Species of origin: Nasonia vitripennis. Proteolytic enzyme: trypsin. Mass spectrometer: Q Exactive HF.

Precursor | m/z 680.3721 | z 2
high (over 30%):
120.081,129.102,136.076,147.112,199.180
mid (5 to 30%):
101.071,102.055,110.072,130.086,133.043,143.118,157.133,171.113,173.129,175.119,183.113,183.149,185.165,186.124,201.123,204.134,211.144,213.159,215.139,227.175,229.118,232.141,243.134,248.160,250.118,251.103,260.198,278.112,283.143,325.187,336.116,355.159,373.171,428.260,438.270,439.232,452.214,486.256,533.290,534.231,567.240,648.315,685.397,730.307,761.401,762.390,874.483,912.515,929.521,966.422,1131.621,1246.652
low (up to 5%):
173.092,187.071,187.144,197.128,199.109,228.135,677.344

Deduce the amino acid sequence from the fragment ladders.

Converting the precursor at m/z 680.3721 (2+) to neutral mass gives 1358.730 Da.

y fragments, read from the C-terminus, starting with one water and one proton (19.018):
y1 147.112: +128.094 = K
y2 248.160: +101.048 = T
y 533.290: +285.130 = possibly E + R, or V + W
y 648.315: +115.025 = D
y 761.401: +113.086 = L/I
y 874.483: +113.082 = L/I
y 1131.621: +257.138 = possibly E + K, or R + T
y 1246.652: +115.031 = D
The whole peptide (MH+) lies 113.08 above the last y ion, matching L/I

b ions, from the N-terminus, starting at a proton (1.007):
b2 229.118: +228.111 = possibly D + L/I, or E + V, or M + P
b4 373.171: +144.053 = possibly G + S
b5 486.256: +113.085 = L/I

These steps get as far as LD[gap 144.053]LLLD[gap 285.130]TK, leaving the gaps open. Read L as L or I.

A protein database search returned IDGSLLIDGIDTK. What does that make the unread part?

144.053 = GS (calculated 144.053)
285.130 = GID (calculated 285.132)
Whole peptide: calculated 1358.729 Da, measured 1358.730.

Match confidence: almost certain
Peak labels:
mz,ion
129.102,y1-H2O
130.086,y1-NH3
147.112,y1
201.123,a2
229.118,b2
248.160,y2
355.159,b4-H2O
373.171,b4
486.256,b5
533.290,y5
648.315,y6
761.401,y7
874.483,y8
1131.621,y11
1246.652,y12